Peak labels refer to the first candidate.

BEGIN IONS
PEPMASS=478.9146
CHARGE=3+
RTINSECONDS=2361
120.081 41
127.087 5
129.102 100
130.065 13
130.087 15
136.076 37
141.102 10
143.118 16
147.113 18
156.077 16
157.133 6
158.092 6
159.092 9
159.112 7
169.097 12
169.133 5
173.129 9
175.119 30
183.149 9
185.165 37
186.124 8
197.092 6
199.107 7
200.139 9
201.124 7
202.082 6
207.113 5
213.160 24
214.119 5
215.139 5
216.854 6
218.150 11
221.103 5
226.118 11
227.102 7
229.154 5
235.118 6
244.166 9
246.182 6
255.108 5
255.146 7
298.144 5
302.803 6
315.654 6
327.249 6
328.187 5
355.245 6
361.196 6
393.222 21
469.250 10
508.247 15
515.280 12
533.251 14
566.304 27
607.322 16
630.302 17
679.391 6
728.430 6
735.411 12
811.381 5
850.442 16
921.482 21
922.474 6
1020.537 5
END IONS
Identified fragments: [(175.119, "y(1) +R"), (393.222, "y(3) +FA"), (508.247, "y(4) +D"), (607.322, "y(5) +V"), (735.411, "y(6) +K"), (850.442, "y(7) +D"), (921.482, "y(8) +A"), (1020.537, "y(9) +V"), (214.119, "b(2) +VN"), (158.092, "y(1)-NH3"), (197.092, "b(2)-NH3"), (811.381, "b(9)-NH3"), (186.124, "a(2)"), (202.082, "internal-GGS"), (120.081, "immonium F")]
Match: VNGGSVADKVDFAR
Posterior probability: 99%
Formula: C61H99N19O21; Calculated mass: 1433.7263 Da; Error: -3.0 ppm; Explained intensity: 27%; Specificity: one end was not made by the enzyme

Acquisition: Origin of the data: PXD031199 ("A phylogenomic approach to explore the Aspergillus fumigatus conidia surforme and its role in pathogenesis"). Conditions of this sample: material: conidial surface peptides (trypsin shaving); medium: potato dextrose agar. The proteins had been digested by trypsin. Note that the instrument was Q Exactive HF.